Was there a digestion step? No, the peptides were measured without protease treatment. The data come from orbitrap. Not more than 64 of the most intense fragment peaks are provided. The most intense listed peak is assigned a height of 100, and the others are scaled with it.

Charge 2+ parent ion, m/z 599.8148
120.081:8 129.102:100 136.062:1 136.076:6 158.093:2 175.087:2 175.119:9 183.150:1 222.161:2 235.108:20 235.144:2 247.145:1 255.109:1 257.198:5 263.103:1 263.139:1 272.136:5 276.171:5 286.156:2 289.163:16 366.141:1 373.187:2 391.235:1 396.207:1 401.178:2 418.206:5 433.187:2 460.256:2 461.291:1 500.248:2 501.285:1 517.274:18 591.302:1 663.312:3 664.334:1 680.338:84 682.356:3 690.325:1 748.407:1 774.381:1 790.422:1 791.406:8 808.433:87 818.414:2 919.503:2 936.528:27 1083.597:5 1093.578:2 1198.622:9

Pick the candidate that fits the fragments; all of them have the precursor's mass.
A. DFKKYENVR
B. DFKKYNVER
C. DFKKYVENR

Which one? C, DFKKYVENR. Count the b and y ions that match: 8 for A, 8 for B and 10 for C.

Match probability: 0.99
Assignments: 120.081: imm. F, 136.076: imm. Y, 158.093: y1-NH3, 175.119: y1, 235.108: a2, 235.144: internal YV-CO, 257.198: internal KK, 263.103: b2, 263.139: internal YV, 272.136: y2-NH3, 276.171: internal FK, 289.163: y2, 373.187: b3-H2O, 391.235: internal KYV, 396.207: y6-NH3²⁺, 401.178: y3-NH3, 418.206: y3, 460.256: y7-NH3²⁺, 500.248: y4-NH3, 501.285: b4-H2O, 517.274: y4, 591.302: precursor-NH3²⁺, 663.312: y5-NH3, 680.338: y5, 682.356: b5, 790.422: y6-H2O, 791.406: y6-NH3, 808.433: y6, 919.503: y7-NH3, 936.528: y7, 1083.597: y8, 1198.622: precursor